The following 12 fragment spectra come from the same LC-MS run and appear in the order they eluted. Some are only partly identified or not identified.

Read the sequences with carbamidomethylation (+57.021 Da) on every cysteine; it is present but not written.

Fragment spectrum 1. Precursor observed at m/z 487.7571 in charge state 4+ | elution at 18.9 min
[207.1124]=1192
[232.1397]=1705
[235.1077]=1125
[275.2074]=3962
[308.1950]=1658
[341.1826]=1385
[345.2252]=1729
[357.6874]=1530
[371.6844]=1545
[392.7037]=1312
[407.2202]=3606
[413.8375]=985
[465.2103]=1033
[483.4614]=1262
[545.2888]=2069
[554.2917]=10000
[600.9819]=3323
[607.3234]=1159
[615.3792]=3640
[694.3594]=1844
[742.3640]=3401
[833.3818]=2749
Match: FSK[GG]QHVPEEHPKDKK, 90%
PTMs: a diglycine remnant of ubiquitin on K3
Chemical formula: C86H134N26O26
Peak assignments: 207.1124 is a2; 235.1077 is b2; 275.2074 is y2; 308.1950 is y5++; 341.1826 is int PKD; 371.6844 is b5++; 545.2888 is y9-H2O++; 554.2917 is y9++; 600.9819 is y14+++; 615.3792 is y5; 742.3640 is b5

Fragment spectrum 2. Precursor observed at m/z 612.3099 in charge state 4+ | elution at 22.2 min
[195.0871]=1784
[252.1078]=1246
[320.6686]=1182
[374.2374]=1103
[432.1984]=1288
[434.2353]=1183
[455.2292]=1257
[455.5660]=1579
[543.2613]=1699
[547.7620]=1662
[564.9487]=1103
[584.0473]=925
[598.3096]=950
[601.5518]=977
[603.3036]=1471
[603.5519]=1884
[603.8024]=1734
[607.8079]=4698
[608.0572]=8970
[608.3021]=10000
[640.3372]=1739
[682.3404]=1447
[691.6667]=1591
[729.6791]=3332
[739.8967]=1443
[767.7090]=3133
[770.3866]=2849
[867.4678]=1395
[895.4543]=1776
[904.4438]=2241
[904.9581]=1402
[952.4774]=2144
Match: HGGYKPTDKHK[GG]TDLNHENLK, 60% / HGGYKPTDK[GG]HKTDLNHENLK, 35%
The site of the modification is ambiguous.
Peak assignments (top candidate): 195.0871 is b2; 252.1078 is b3; 320.6686 is y5++; 374.2374 is y3; 434.2353 is y7++; 455.2292 is b11+++; 455.5660 is b11+++ isotope; 543.2613 is b5; 564.9487 is b14+++; 607.8079 is precursor-H2O++++; 608.0572 is precursor-NH3++++; 640.3372 is y5; 682.3404 is b11++; 691.6667 is b17+++; 729.6791 is b18+++; 770.3866 is y19+++; 867.4678 is y7; 952.4774 is y15++

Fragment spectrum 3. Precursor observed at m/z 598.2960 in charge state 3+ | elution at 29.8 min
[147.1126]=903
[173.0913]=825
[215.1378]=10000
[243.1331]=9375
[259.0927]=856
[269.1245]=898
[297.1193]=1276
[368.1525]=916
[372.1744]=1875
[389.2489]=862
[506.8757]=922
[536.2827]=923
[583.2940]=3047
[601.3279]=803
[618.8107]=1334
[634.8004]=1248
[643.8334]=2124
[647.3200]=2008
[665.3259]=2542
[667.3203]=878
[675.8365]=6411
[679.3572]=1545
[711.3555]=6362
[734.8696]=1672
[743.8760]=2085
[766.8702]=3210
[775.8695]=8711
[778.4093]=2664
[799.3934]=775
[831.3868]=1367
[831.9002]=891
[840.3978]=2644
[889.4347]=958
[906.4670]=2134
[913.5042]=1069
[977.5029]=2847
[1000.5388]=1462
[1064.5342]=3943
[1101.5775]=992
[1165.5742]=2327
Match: LEEAGGATSAQIEM[Oxidation]NKK, 99%
PTMs: oxidation on M14
Chemical formula: C73H125N21O29S
Peak assignments: 147.1126 is y1; 173.0913 is int AT; 215.1378 is a2; 243.1331 is b2; 259.0927 is int EE; 372.1744 is b3; 389.2489 is y3; 536.2827 is y4; 583.2940 is y10++; 601.3279 is y5-CH4SO; 618.8107 is y11++; 643.8334 is y13-CH4SO++; 647.3200 is y12++; 665.3259 is y5; 667.3203 is y13-NH3++; 675.8365 is y13++; 679.3572 is y14-CH4SO++; 711.3555 is y14++; 743.8760 is y15-CH4SO++; 766.8702 is y15-H2O++; 775.8695 is y15++; 778.4093 is y6; 831.3868 is y16-H2O++; 840.3978 is y16++; 889.4347 is y7-NH3; 906.4670 is y7; 913.5042 is y8-CH4SO; 977.5029 is y8; 1000.5388 is y9-CH4SO; 1064.5342 is y9; 1101.5775 is y10-CH4SO; 1165.5742 is y10

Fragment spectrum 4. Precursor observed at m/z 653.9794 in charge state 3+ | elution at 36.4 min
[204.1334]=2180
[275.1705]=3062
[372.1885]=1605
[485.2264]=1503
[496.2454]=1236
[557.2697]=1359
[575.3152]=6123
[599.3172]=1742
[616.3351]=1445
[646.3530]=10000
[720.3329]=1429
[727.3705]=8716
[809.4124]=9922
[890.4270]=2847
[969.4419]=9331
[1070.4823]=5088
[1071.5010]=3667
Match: VAKGDAGQYTCYASNVAGK, 99%
PTMs: only the fixed ones
Chemical formula: C83H130N24O29S
Peak assignments: 204.1334 is y2; 275.1705 is y3; 372.1885 is int AKGD; 485.2264 is y9++; 496.2454 is b10++; 575.3152 is y6; 599.3172 is b7; 646.3530 is y7; 727.3705 is b8; 809.4124 is y8; 890.4270 is b9; 969.4419 is y9; 1070.4823 is y10

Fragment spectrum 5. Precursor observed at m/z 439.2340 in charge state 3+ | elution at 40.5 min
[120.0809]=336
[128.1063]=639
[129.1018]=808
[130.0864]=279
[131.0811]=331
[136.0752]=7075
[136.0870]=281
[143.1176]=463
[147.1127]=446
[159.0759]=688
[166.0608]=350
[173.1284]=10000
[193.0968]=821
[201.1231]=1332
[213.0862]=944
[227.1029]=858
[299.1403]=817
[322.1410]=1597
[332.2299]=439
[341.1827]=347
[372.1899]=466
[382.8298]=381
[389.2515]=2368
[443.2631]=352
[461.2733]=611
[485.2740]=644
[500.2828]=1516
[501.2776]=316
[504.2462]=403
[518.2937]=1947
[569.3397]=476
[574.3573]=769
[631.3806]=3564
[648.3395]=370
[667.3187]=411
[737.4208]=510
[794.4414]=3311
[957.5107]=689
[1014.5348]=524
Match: SITGYYLEK[GG]K, 99%
PTMs: a diglycine remnant of ubiquitin on K9
Chemical formula: C60H94N14O19
Peak assignments: 129.1018 is y1-H2O; 130.0864 is y1-NH3; 131.0811 is int TG-CO; 136.0752 is Imm-Y; 147.1127 is y1; 159.0759 is int TG; 173.1284 is a2; 201.1231 is b2; 322.1410 is int TGY; 341.1827 is b4-H2O; 372.1899 is int EK[GG]; 389.2515 is y2; 485.2740 is int LEK[GG]; 500.2828 is y3-H2O; 504.2462 is b5-H2O; 518.2937 is y3; 631.3806 is y4; 648.3395 is int YLEK[GG]; 667.3187 is b6-H2O; 794.4414 is y5; 957.5107 is y6; 1014.5348 is y7

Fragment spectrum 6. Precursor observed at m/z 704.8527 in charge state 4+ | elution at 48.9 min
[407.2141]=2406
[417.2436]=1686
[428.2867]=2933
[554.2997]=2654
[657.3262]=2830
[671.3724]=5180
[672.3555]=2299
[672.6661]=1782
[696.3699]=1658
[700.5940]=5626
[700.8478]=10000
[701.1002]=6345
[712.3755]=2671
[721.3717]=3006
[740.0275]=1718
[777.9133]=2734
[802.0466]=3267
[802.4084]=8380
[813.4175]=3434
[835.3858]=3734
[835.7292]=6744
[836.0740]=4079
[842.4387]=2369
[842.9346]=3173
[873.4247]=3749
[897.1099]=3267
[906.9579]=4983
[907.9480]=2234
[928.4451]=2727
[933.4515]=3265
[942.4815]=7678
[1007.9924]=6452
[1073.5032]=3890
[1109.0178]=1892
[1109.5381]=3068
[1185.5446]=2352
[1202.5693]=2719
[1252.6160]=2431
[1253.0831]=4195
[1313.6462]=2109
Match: KAITDAAMMAEELKKEQDTSAHLER, 99%
PTMs: none
Chemical formula: C117H198N34O42S2
Peak assignments: 407.2141 is y7++; 417.2436 is y3; 554.2997 is y4; 657.3262 is y11++; 671.3724 is b7; 700.5940 is precursor-NH3++++; 700.8478 is precursor-NH3++++ isotope; 701.1002 is precursor-NH3++++ 2nd isotope; 712.3755 is y6; 721.3717 is y12++; 777.9133 is y13++; 802.4084 is b8; 813.4175 is y7; 835.3858 is y22+++; 842.4387 is y14++; 842.9346 is y14++ isotope; 906.9579 is y15++; 928.4451 is y8; 933.4515 is b9; 942.4815 is y16++; 1007.9924 is y17++; 1073.5032 is y18++; 1109.0178 is y19++; 1185.5446 is y10; 1313.6462 is y11

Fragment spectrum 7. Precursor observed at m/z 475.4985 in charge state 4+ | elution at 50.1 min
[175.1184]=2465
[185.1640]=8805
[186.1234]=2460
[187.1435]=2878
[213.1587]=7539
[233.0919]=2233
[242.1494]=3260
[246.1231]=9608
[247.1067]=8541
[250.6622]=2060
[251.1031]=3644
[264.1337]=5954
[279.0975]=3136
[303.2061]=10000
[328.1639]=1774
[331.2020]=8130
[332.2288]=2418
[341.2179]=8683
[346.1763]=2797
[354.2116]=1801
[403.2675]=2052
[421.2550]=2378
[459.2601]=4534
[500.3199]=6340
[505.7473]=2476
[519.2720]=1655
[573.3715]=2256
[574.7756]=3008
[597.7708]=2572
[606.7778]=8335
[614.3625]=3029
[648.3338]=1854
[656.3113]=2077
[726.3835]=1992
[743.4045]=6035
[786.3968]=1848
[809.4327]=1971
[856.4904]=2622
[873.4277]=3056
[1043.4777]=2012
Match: YDTGKFVMTIENPAGKK, 90%
PTMs: none
Chemical formula: C85H135N21O26S
Peak assignments: 242.1494 is y5-NH3++; 250.6622 is y5++; 251.1031 is a2; 279.0975 is b2; 332.2288 is y3; 354.2116 is int PAGK; 403.2675 is y4; 500.3199 is y5; 614.3625 is y6; 726.3835 is y7-NH3; 743.4045 is y7; 856.4904 is y8; 1043.4777 is b9

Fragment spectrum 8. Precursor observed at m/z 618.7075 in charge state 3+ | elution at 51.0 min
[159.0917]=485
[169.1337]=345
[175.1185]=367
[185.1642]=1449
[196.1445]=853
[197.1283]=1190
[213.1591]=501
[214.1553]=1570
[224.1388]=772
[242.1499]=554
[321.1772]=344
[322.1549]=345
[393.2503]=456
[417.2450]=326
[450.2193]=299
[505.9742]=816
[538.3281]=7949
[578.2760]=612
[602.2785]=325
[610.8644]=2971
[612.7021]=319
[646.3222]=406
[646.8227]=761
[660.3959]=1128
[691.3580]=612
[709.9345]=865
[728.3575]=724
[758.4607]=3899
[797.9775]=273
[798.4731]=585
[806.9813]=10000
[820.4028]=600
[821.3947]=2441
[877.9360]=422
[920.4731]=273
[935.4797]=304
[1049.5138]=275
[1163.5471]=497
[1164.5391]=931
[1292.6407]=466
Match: QLPPVVPVSK[GG]PGPLRR, 90%
PTMs: a diglycine remnant of ubiquitin on K10
Chemical formula: C84H144N26O21
Peak assignments: 169.1337 is int PV-CO; 175.1185 is y1; 197.1283 is int PV; 214.1553 is a2; 224.1388 is b2-H2O; 242.1499 is b2; 393.2503 is int PPVV; 505.9742 is y13+++; 538.3281 is y14+++; 610.8644 is y10++; 612.7021 is precursor-H2O+++; 660.3959 is y11++; 709.9345 is y12++; 758.4607 is y13++; 797.9775 is y14-H2O++; 798.4731 is y14-NH3++; 806.9813 is y14++
Looks chimeric with: VLWYKDEVEIQESSK [z=3] - 213.1591 is b2; 321.1772 is y3; 450.2193 is y4; 578.2760 is y5; 691.3580 is y6; 820.4028 is y7; 1163.5471 is y10

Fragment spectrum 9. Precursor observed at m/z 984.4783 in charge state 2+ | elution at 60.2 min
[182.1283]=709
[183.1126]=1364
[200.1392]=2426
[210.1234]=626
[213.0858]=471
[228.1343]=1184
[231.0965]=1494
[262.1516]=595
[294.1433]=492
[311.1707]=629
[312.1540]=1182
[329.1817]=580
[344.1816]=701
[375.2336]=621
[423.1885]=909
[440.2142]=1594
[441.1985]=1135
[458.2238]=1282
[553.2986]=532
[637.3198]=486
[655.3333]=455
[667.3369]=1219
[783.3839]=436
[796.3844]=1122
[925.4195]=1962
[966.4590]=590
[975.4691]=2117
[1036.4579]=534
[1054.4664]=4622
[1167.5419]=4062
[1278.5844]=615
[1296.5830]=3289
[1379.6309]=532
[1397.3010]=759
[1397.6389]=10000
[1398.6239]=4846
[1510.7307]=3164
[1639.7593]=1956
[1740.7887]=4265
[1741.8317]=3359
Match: QVTEITEIEEEYEISR, 99%
PTMs: none
Chemical formula: C84H134N20O34
Peak assignments: 200.1392 is a2; 210.1234 is b2-H2O; 213.0858 is int TE-H2O; 228.1343 is b2; 231.0965 is int TE; 262.1516 is y2; 311.1707 is b3-H2O; 312.1540 is b3-NH3; 329.1817 is b3; 344.1816 is int TEI; 375.2336 is y3; 440.2142 is b4-H2O; 441.1985 is b4-NH3; 458.2238 is b4; 553.2986 is b5-H2O; 655.3333 is b6-NH3; 667.3369 is y5; 783.3839 is b7-H2O; 796.3844 is y6; 925.4195 is y7; 975.4691 is precursor-H2O++; 1036.4579 is y8-H2O; 1054.4664 is y8; 1167.5419 is y9; 1278.5844 is y10-H2O; 1296.5830 is y10; 1379.6309 is y11-H2O; 1397.6389 is y11; 1510.7307 is y12; 1639.7593 is y13; 1740.7887 is y14

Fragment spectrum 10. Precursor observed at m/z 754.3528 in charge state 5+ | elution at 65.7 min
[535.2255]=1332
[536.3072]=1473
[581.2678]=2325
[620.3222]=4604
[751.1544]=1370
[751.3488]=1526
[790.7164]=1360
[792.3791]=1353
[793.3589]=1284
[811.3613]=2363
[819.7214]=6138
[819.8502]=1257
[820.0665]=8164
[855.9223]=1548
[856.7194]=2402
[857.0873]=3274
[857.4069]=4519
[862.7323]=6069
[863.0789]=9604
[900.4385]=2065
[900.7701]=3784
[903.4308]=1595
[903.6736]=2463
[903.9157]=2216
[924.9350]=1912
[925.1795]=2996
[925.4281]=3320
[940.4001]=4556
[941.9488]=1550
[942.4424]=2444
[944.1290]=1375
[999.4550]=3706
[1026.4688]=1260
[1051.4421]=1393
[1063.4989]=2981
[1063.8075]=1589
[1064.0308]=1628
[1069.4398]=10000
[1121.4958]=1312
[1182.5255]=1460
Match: ASGEHVTEEEIESLMKDGDKNNDGRIDFDEFLK, 90%
PTMs: none
Chemical formula: C159H247N43O61S
Peak assignments: 535.2255 is b10++; 536.3072 is y4; 581.2678 is b6; 620.3222 is y10++; 790.7164 is y20+++; 811.3613 is b8; 819.7214 is y21+++; 855.9223 is y14++; 862.7323 is y22+++; 900.4385 is y23+++; 900.7701 is y23+++ isotope; 940.4001 is b9; 941.9488 is y16++; 942.4424 is y16++ isotope; 999.4550 is y17++; 1051.4421 is b10-H2O; 1063.4989 is y18++; 1069.4398 is b10; 1182.5255 is b11

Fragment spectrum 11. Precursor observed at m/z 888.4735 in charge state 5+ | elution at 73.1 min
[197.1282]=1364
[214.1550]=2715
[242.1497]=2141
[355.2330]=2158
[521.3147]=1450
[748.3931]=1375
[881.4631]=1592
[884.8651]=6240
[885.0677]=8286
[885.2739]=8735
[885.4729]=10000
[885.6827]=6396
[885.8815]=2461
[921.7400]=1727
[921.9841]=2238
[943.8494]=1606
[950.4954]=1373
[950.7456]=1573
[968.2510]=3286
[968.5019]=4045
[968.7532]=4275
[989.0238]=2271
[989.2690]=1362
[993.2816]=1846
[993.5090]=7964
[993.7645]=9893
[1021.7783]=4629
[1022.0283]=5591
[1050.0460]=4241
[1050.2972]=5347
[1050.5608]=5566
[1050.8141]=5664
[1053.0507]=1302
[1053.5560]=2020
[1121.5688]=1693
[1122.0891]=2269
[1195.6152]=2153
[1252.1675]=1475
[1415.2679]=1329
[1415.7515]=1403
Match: QLLLTADDRVNPCIGGVILFHETLYEKADDGRPFPQVIK, 60% / another sequence or form, 40%
Peak assignments: 214.1550 is a2; 242.1497 is b2; 355.2330 is b3; 521.3147 is y9++; 748.3931 is y19+++; 884.8651 is precursor-H2O^5; 885.0677 is precursor-NH3^5; 885.2739 is precursor-NH3^5 isotope; 885.4729 is precursor-NH3^5 2nd isotope; 943.8494 is y25+++; 968.5019 is b18++; 989.0238 is y17++; 1053.5560 is y18++; 1122.0891 is y19++; 1195.6152 is y20++; 1252.1675 is y21++; 1415.2679 is y25++

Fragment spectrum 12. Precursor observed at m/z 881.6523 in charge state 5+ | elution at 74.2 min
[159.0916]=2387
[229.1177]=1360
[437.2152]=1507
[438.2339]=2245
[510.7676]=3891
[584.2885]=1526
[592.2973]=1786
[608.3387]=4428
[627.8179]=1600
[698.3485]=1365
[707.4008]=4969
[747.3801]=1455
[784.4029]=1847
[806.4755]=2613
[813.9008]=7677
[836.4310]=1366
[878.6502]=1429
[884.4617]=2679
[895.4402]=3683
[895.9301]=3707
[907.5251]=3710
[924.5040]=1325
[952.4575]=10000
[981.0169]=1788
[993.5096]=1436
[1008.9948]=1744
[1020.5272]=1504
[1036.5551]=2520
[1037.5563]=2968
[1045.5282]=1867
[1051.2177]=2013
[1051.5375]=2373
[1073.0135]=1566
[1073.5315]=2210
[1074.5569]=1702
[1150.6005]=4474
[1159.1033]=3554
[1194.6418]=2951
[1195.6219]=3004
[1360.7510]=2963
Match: VEAHFSLVHYAGTVDYNIAGWLDKNKDPLNETVVGLYQK, 99%
PTMs: none
Chemical formula: C202H303N51O60
Peak assignments: 159.0916 is Imm-W; 229.1177 is b2; 437.2152 is b4; 438.2339 is y3; 510.7676 is b9++; 584.2885 is b5; 592.2973 is b10++; 608.3387 is y5; 627.8179 is b11++; 707.4008 is y6; 747.3801 is b14-H2O++; 784.4029 is b7; 806.4755 is y7; 813.9008 is b15++; 895.4402 is b16++; 907.5251 is y8; 952.4575 is b17++; 981.0169 is y17++; 1008.9948 is b18++; 1020.5272 is b9; 1036.5551 is y9; 1037.5563 is y18++; 1073.0135 is b20++; 1074.5569 is y29+++; 1150.6005 is y10; 1159.1033 is y20++; 1194.6418 is y21++; 1360.7510 is y12

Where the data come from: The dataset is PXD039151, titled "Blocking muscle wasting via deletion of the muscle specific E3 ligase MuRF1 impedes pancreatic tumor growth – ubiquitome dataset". Taxonomy: Mus musculus. The sample was digested using trypsin. Note that the data were acquired on Orbitrap Fusion Lumos with HCD fragmentation.